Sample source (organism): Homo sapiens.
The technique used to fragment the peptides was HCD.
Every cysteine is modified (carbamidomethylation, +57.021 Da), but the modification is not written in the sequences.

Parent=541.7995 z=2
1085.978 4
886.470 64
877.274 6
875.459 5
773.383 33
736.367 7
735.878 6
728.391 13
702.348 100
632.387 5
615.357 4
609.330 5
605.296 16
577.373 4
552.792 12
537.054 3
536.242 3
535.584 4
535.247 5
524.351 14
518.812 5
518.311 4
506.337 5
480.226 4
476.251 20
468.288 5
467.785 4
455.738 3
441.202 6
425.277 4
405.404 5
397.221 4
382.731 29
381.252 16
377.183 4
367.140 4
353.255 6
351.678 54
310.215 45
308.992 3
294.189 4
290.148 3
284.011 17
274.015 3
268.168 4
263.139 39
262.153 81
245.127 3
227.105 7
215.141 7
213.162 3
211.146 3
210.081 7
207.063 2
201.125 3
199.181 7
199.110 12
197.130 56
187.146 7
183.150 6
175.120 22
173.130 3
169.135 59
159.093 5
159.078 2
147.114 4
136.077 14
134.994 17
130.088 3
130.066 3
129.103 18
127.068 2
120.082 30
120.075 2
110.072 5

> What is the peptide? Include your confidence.
PVLAPEVDSR
Conf.: very high

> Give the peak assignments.
702.348 y6 | 262.153 y2 | 886.470 y8 | 169.135 a2 | 197.130 b2 | 351.678 y6^2 | 310.215 b3 | 773.383 y7 | 175.120 y1 | 476.251 y4 | 605.296 y5 | 381.252 b4 | 199.110 int(PE-CO) | 227.105 int(PE) | 353.255 a4 | 441.202 int(PEVD) | 377.183 y3 | 245.127 y2-NH3 | 213.162 int(VL)

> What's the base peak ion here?
For m/z 702.348, the assignment is y6: the last 6 residues (PEVDSR), charge 1+.

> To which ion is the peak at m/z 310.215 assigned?
For m/z 310.215, the assignment is b3: the first 3 residues (PVL), charge 1+.

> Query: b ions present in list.
b2, b3 and b4.

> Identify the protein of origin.
Galactoside alpha-(1,2)-fucosyltransferase 1 (FUT1, P19526), residues 129 to 138.